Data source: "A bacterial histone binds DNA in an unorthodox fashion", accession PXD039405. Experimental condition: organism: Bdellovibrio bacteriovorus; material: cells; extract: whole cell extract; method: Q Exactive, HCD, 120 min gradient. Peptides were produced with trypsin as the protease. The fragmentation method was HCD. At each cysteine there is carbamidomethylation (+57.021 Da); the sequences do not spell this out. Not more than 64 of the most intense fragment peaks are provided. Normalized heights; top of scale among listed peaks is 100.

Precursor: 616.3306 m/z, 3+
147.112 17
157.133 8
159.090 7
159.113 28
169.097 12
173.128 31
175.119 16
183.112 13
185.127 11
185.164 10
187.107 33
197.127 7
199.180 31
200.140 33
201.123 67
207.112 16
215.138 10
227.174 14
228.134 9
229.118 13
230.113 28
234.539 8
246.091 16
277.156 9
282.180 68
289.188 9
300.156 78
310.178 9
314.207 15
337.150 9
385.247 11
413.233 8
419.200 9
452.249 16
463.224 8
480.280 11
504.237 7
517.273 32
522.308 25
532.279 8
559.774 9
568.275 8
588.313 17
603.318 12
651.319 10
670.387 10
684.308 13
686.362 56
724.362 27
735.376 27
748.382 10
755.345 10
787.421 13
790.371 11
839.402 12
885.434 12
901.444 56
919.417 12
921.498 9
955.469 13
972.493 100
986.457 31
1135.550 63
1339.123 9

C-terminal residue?
Lysine, i.e. K.

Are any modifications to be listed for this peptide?
No modifications to list.

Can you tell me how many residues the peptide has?
Length: 17 residues.

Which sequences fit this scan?
VSILADIYANTPHYAAK [very strong, 99%]

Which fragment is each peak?
972.49 is y9, 300.16 is int. LAD, 282.18 is b3-H2O, 201.12 is y2-NH3, 1135.55 is y10, 901.44 is y8, 686.36 is y6, 187.11 is b2, 200.14 is y2-H2O, 199.18 is int. IL-CO, 159.11 is a2, 147.11 is y1, 452.25 is y4, 314.21 is int. SIL, 227.17 is int. IL, 787.42 is y7, 955.47 is y9-NH3, 229.12 is int. DI, 169.10 is b2-H2O, 385.25 is int. SILA, 185.13 is int. LA, 289.19 is y3, 277.16 is int. IY, 559.77 is y10-NH3++, 568.28 is y10++, 157.13 is int. LA-CO

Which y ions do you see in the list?
y1, y3, y4, y6, y7, y8, y9 and y10.

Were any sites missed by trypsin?
Missed cleavages: none.

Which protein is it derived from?
Lipoprotein (Bd0193, Q6MR99, Bdellovibrio bacteriovorus), residues 144 to 160.